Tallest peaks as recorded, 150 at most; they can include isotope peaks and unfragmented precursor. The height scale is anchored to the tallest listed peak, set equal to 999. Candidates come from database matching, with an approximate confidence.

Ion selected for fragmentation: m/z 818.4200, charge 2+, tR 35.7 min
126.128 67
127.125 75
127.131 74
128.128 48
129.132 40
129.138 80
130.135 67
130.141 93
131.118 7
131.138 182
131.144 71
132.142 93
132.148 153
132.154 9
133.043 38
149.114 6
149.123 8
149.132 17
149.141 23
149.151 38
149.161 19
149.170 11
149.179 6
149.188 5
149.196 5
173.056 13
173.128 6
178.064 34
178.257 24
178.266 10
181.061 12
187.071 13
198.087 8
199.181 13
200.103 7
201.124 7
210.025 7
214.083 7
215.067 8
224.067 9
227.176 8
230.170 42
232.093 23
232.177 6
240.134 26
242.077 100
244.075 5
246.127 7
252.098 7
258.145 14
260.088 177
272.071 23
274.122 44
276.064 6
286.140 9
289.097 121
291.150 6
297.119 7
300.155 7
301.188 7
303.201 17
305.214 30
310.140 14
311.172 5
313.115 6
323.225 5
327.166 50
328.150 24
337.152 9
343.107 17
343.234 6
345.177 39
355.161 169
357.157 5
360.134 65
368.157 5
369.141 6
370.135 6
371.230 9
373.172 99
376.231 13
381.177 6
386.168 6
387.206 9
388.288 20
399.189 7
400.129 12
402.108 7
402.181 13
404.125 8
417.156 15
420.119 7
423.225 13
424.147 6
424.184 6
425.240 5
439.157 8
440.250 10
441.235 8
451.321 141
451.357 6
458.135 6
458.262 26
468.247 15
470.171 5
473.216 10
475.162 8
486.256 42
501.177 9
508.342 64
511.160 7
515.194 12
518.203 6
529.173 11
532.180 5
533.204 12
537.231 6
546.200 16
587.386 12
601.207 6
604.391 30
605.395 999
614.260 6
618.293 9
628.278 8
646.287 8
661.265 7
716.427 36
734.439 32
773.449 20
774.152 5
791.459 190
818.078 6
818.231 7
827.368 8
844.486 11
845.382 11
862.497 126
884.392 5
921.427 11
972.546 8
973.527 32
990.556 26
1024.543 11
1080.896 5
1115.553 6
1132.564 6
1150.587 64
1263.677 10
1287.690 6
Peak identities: 451.321 -> y1; 508.342 -> y2; 605.395 -> y3; 734.439 -> y4; 791.459 -> y5; 862.497 -> y6; 990.556 -> y7; 1150.587 -> y8; 1263.677 -> y9; 173.056 -> b2; 260.088 -> b3; 373.172 -> b4; 486.256 -> b5; 646.287 -> b6; 845.382 -> b8; 587.386 -> y3-H2O; 716.427 -> y4-H2O; 773.449 -> y5-H2O; 844.486 -> y6-H2O; 972.546 -> y7-H2O; 973.527 -> y7-NH3; 242.077 -> b3-H2O; 355.161 -> b4-H2O; 468.247 -> b5-H2O; 628.278 -> b6-H2O; 827.368 -> b8-H2O; 884.392 -> b9-H2O; 232.093 -> a3; 345.177 -> a4; 458.262 -> a5; 618.293 -> a6; 173.128 -> int SL-CO; 187.071 -> int GE; 199.181 -> int LI-CO; 200.103 -> int QA; 201.124 -> int SL; 227.176 -> int LI; 240.134 -> int GSL-H2O; 246.127 -> int IC[Carbamidomethyl]-CO; 258.145 -> int GSL; 274.122 -> int IC[Carbamidomethyl]; 289.097 -> int C[Carbamidomethyl]Q; 360.134 -> int C[Carbamidomethyl]QA; 371.230 -> int GSLI; 386.168 -> int QAGE; 387.206 -> int LIC[Carbamidomethyl]; 402.181 -> int IC[Carbamidomethyl]Q; 417.156 -> int C[Carbamidomethyl]QAG; 473.216 -> int IC[Carbamidomethyl]QA; 133.043 -> C(cam) immonium; 305.214 -> whole tag; 126.128 -> reporter; 127.125 -> reporter; 127.131 -> reporter; 128.128 -> reporter; 129.132 -> reporter; 129.138 -> reporter; 130.135 -> reporter; 130.141 -> reporter; 131.138 -> reporter; 131.144 -> reporter; 132.142 -> reporter; 132.148 -> reporter; 132.154 -> reporter
Match: DGSLIC[Carbamidomethyl]QAGEPGK[TMTpro] - 99%
Modified residues: carbamidomethylation on C6 and a TMTpro tag on K13
Theoretical neutral mass: 1634.8259 Da
Precursor error: -0.3 ppm
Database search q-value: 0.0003
Taxon: Mus musculus
Order not fixed by the main ion series: D1-G2

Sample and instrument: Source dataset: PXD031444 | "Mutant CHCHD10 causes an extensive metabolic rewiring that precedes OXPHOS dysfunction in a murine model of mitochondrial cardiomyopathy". Taxon: Mus musculus. Recorded for this sample: material: heart. Proteolysis was carried out with trypsin. Measured on Orbitrap Fusion Lumos (HCD).